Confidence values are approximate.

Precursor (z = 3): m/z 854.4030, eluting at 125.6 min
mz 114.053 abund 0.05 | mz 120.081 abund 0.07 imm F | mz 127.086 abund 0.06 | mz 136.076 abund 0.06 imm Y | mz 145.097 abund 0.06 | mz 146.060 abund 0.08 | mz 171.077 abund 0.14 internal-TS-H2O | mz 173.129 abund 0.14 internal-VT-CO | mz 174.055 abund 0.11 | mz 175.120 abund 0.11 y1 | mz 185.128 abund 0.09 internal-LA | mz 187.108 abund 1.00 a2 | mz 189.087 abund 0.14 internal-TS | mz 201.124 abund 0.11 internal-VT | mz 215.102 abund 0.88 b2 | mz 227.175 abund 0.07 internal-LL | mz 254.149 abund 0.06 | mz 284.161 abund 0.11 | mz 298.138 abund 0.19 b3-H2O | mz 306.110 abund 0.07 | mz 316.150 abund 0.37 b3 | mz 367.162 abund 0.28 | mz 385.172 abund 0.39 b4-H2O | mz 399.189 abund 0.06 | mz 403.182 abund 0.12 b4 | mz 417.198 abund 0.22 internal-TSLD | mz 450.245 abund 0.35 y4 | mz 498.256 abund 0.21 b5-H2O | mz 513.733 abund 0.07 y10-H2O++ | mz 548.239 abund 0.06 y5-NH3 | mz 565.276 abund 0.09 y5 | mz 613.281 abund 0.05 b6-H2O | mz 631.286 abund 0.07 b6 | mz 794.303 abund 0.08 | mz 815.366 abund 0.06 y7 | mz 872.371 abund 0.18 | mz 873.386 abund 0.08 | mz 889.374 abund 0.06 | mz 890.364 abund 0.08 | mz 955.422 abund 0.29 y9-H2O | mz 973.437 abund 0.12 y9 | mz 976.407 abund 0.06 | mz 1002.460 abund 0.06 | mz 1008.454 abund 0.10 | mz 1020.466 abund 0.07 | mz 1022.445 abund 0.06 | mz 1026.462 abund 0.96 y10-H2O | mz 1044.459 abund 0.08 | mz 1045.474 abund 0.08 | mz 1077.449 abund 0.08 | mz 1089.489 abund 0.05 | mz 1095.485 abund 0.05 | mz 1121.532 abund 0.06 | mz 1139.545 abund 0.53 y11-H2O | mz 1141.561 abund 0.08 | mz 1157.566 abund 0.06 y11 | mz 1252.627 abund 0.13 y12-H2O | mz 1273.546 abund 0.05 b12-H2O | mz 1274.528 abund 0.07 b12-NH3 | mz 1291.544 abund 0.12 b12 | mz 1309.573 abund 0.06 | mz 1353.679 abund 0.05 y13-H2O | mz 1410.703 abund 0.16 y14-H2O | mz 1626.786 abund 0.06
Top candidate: DVTSLDWNSDGTLLATGSYDGFAR (90%)
Formula: C111H165N29O41
Mass error: +6.0 ppm
Explained intensity: 76%
Backbone bonds with an ion: 11 of 23
From protein: F-box-like/WD repeat-containing protein TBL1X (Tbl1x, Q9QXE7)
Location: 240-263
Protein's organism: Mus musculus
Precursor neutral mass: 2560.187 Da
Residues whose order the peaks leave open: D1-V2, L5-D6, W7-T12, L14-A15, T16-G17, S18-Y19, G21-A23

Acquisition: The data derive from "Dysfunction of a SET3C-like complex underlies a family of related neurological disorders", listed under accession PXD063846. organism=Mus musculus. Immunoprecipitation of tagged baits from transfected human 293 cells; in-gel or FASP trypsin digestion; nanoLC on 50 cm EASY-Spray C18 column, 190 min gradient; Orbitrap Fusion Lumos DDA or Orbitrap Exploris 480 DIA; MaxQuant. Sample details: strain: Flp-In T-REx 293; material: cells; genotype: TBLR1 knockout; treatment: bait: wild-type TBLR1-mCherry. The protease here was trypsin. Dissociation method: HCD.